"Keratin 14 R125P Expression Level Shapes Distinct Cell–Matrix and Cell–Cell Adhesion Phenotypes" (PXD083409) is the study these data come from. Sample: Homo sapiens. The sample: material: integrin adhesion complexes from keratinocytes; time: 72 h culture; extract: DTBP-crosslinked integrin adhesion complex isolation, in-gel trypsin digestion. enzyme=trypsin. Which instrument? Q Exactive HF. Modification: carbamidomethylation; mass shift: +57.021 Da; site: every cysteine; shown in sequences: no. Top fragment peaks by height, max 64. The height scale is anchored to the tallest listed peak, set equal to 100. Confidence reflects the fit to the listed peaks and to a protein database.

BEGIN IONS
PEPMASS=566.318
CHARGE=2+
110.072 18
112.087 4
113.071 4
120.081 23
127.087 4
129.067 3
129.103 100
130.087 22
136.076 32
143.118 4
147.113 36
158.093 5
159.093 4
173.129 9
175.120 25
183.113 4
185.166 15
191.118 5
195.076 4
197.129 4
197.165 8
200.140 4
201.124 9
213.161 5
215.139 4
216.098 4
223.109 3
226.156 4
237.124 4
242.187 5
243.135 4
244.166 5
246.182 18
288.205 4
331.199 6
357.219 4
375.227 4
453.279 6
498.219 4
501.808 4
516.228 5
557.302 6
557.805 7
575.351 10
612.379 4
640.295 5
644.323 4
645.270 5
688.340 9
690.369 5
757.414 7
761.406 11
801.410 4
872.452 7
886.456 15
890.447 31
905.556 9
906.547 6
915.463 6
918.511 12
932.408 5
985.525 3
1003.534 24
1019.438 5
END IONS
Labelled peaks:
147.11	y(1)
246.18	y(2)
375.23	y(3)
690.37	y(6)
761.41	y(7)
890.45	y(8)
1003.53	y(9)
242.19	b(2)
644.32	b(6)
757.41	b(7)
886.46	b(8)
985.53	b(9)
129.10	y(1)-H2O
130.09	y(1)-NH3
357.22	y(3)-H2O
557.81	precursor-NH3²⁺
Sequence: KLEADSLEVK - confident, 99%
Calculated mass: 1130.6183 Da
Explained intensity: 46%
Bond coverage: 8 of 9
From protein: Early endosome antigen 1 (EEA1, Q15075)
Protein positions: 734-743
Organism: Homo sapiens
Measured neutral mass: 1130.621 Da
Order taken from the database: D5-S6